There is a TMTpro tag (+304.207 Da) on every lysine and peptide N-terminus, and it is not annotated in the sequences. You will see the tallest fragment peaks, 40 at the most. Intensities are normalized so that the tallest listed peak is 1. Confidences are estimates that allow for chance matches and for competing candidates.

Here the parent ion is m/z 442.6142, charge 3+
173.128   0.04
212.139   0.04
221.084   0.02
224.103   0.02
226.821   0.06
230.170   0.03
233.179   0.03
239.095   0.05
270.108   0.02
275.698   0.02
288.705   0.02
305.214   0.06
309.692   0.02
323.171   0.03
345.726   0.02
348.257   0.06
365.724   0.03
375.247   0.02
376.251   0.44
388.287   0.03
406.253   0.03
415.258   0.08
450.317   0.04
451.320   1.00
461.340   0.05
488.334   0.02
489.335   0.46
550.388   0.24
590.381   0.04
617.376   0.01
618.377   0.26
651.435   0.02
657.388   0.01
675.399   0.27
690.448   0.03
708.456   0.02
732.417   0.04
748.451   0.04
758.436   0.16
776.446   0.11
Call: ALEGTVK (0.99)
Mods: only the fixed ones; Mass error: -0.3 ppm; Share of listed intensity explained: 83%; Residues the ladder does not order: none
Annotated peaks: {"275.698": "y(2)^2+", "305.214": "cleaved tag", "345.726": "y(4)-H2O^2+", "348.257": "a(1)", "376.251": "b(1)", "451.320": "y(1)", "461.340": "a(2)", "489.335": "b(2)", "550.388": "y(2)", "590.381": "a(3)", "618.377": "b(3)", "651.435": "y(3)", "657.388": "b(4)-H2O", "675.399": "b(4)", "690.448": "y(4)-H2O", "708.456": "y(4)", "748.451": "a(5)", "758.436": "b(5)-H2O", "776.446": "b(5)"}

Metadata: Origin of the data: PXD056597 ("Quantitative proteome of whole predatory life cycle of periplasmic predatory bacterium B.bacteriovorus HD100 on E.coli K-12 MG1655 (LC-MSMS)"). Derived from Bdellovibrio bacteriovorus HD100. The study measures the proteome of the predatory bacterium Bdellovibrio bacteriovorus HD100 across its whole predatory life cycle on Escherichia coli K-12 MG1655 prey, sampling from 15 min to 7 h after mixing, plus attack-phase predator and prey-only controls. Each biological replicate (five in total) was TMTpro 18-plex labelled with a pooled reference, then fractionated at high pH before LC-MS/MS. Experimental condition: strain: HD100 and K-12 MG1655; material: cell pellet; genotype: wild type; medium: Ca/HEPES buffer. Proteins were subjected to digestion with trypsin. These spectra were measured on Orbitrap Fusion Lumos.